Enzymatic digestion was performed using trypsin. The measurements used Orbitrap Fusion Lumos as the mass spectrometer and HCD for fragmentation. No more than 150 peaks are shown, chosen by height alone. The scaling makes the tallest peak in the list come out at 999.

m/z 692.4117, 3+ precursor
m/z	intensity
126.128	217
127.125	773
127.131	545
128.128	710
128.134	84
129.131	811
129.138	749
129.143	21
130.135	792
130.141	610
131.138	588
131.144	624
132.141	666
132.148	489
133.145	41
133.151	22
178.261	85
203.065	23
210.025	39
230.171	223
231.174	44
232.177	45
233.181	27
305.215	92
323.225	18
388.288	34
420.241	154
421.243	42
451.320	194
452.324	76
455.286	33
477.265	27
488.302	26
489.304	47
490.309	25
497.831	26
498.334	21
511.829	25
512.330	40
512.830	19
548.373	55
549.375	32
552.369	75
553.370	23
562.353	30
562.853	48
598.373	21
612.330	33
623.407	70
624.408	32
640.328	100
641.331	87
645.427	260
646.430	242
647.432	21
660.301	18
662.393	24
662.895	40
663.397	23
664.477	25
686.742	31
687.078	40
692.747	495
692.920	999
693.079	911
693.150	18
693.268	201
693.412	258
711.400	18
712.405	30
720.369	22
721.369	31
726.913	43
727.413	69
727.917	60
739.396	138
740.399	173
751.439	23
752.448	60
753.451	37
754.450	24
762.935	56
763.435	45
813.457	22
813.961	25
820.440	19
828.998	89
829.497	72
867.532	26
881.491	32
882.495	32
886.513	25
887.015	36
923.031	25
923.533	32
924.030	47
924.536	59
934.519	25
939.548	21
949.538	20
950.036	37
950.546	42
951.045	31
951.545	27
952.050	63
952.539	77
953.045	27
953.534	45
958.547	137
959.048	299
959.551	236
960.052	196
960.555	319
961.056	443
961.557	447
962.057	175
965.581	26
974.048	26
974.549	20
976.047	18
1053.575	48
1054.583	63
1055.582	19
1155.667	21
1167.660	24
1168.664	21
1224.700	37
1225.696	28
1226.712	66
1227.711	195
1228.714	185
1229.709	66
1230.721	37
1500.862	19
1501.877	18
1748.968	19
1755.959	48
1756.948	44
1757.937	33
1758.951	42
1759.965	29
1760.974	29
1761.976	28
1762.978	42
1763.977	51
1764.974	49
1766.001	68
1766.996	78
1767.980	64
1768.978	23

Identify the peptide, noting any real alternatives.
[TMTpro]-DGK[TMTpro]ITAEEATK[TMTpro] (99%)

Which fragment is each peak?
ion	m/z
tag reporter	126.128
tag reporter	127.125
tag reporter	127.131
tag reporter	128.128
tag reporter	128.134
tag reporter	129.131
tag reporter	129.138
tag reporter	129.143
tag reporter	130.135
tag reporter	130.141
tag reporter	131.138
tag reporter	131.144
tag reporter	132.141
tag reporter	132.148
tag reporter	133.145
tag reporter	133.151
cleaved tag	305.215
b1	420.241
b1 isotope	421.243
y1	451.320
y1 isotope	452.324
b3^2+	455.286
b2	477.265
b4^2+	511.829
y2	552.369
y2 isotope	553.370
b5^2+	562.353
y3	623.407
y3 isotope	624.408
b7^2+	662.393
precursor-17^3+	686.742
precursor-17^3+ isotope	687.078
b8^2+	726.913
b8^2+ isotope	727.413
b8^2+ 2nd isotope	727.917
y4	752.448
y4 isotope	753.451
y4 2nd isotope	754.450
y5	881.491
y5 isotope	882.495
y6-18	934.519
y7	1053.575
y7 isotope	1054.583
y7 2nd isotope	1055.582